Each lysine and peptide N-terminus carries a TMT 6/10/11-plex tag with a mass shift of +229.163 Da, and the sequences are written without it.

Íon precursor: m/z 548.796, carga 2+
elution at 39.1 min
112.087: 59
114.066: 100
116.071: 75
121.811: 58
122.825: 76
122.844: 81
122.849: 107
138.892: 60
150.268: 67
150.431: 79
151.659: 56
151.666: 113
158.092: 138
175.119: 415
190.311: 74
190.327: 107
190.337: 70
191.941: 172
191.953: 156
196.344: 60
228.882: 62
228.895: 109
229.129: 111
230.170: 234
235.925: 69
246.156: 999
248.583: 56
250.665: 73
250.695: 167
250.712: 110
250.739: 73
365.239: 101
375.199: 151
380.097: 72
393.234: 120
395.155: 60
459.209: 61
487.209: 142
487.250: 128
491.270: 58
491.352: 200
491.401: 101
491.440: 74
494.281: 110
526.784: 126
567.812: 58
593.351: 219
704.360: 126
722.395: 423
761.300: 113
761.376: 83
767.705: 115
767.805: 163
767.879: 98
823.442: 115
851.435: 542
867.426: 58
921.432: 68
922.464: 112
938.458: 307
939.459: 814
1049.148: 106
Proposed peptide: YTVEEAR
Confidence: 0.98
Modifications: only the fixed ones | Molecular formula: C45[13C]4H78N11[15N]O16 | Bonds covered: 6 of 6 | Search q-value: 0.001 | Protein's organism: Lacticaseibacillus rhamnosus
Marked peaks: 175.119 (y(1)); 246.156 (y(2)); 375.199 (y(3)); 704.360 (y(6)); 393.234 (b(1)); 494.281 (b(2)); 593.351 (b(3)); 722.395 (b(4)); 851.435 (b(5)); 922.464 (b(6)); 158.092 (y(1)-17); 229.129 (y(2)-17); 365.239 (a(1)); 823.442 (a(5)); 459.209 (TVEE internal); 112.087 (imm. R-17); 230.170 (cleaved tag)

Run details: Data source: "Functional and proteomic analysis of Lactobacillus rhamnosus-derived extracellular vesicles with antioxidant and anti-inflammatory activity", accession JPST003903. Species: Lacticaseibacillus rhamnosus. Sample conditions: strain: BS-Pro-8 (KCTC 15876BP); material: bacterial vesicles (extracellular vesicles and cell-derived vesicles, pooled); method: TMT 6-plex, nano-LC C18, Orbitrap Exploris 480; tmt channels: extracellular vesicles and cell-derived vesicles. Proteolysis: trypsin. These are HCD spectra.